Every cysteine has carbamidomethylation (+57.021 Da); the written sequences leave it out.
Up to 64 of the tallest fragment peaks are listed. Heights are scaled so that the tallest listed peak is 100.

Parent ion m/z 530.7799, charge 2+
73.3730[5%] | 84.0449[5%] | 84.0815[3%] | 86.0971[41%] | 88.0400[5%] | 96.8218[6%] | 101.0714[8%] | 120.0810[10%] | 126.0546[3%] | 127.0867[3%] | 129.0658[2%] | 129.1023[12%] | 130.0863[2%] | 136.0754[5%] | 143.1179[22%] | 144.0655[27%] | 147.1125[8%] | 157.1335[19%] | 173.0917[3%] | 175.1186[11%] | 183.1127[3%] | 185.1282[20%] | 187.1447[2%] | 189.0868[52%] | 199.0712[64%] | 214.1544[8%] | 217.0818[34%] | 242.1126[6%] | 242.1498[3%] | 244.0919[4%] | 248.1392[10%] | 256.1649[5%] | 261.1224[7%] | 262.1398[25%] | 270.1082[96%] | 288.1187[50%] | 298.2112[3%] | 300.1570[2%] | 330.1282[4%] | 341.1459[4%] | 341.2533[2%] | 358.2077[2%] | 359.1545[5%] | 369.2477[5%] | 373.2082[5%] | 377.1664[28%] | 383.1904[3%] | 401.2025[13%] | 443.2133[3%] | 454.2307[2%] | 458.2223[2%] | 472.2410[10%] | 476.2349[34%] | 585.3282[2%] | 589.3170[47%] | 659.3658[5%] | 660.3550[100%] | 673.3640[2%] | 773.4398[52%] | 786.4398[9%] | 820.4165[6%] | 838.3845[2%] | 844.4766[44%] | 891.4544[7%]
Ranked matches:
- DTALAIVN[Deamidated]DK, probability 99%
Chemical formula: C45H77N11O18
Calculated mass: 1059.5448 Da
Precursor mass error: +0.4 ppm
Bond coverage: 8 of 9
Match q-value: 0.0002
Measured neutral mass: 1059.545 Da
Residues whose order the peaks leave open: D1-T2
Peaks accounted for: 84.0815 (imm K-NH3), 86.0971 (imm L/I), 88.0400 (a1), 129.1023 (y1-H2O), 130.0863 (y1-NH3), 147.1125 (y1), 157.1335 (internal-AL-CO), 173.0917 (internal-TA), 185.1282 (internal-AL), 189.0868 (a2), 199.0712 (b2-H2O), 217.0818 (b2), 256.1649 (internal-ALA), 262.1398 (y2), 270.1082 (b3-H2O), 288.1187 (b3), 298.2112 (internal-LAI), 330.1282 (internal-VN[Deamidated]D), 359.1545 (y3-H2O), 369.2477 (internal-ALAI), 373.2082 (a4), 377.1664 (y3), 383.1904 (b4-H2O), 401.2025 (b4), 443.2133 (internal-IVN[Deamidated]D), 454.2307 (b5-H2O), 458.2223 (y4-H2O), 472.2410 (b5), 476.2349 (y4), 585.3282 (b6), 589.3170 (y5), 660.3550 (y6), 773.4398 (y7), 844.4766 (y8)

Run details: Recorded for this sample: organism: Synechococcus; treatment: uninfected. Peptides were generated by digestion with trypsin. Acquired on Q Exactive with HCD.